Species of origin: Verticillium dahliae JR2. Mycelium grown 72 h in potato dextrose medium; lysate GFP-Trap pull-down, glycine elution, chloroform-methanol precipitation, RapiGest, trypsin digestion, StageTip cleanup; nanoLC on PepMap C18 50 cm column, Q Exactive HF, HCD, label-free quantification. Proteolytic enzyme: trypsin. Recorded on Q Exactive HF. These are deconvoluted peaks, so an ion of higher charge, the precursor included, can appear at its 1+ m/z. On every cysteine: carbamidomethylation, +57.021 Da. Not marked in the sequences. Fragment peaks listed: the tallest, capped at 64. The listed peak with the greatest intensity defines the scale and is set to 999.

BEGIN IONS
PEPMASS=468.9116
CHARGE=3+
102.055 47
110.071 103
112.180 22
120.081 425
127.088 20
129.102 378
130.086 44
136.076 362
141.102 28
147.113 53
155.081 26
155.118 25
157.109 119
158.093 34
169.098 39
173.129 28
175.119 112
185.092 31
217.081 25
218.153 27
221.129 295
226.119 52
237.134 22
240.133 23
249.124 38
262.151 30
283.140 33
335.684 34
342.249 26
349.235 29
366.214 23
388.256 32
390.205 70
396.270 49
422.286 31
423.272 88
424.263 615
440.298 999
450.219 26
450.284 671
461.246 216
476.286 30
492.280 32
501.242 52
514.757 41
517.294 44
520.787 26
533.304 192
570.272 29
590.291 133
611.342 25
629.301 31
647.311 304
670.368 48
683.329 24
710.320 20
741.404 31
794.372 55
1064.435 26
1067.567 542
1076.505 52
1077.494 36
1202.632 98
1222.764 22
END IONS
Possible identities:
- LSKPANFGEAQSR (high, 99%)
Modifications: none
Calculated monoisotopic mass: 1403.7157 Da
Bond coverage: 8 of 12
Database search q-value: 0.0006
Precursor neutral mass: 1403.713 Da
Residues whose order the peaks leave open: L1-K3, P4-N6
Ions assigned:
| m/z | ion |
|---|---|
| 120.081 | imm(F) |
| 647.311 | y6 |
| 461.246 | y4 |
| 590.291 | y5 |
| 157.109 | y1-18 |
| 175.119 | y1 |
| 390.205 | y3 |
| 794.372 | y7 |
| 1076.505 | y10 |
| 102.055 | imm(E) |
| 158.093 | y1-17 |
| 283.140 | PAN internal |
| 741.404 | b7-17 |
| 629.301 | y6-18 |
| 262.151 | y2 |
| 173.129 | a2 |
| 611.342 | b6 |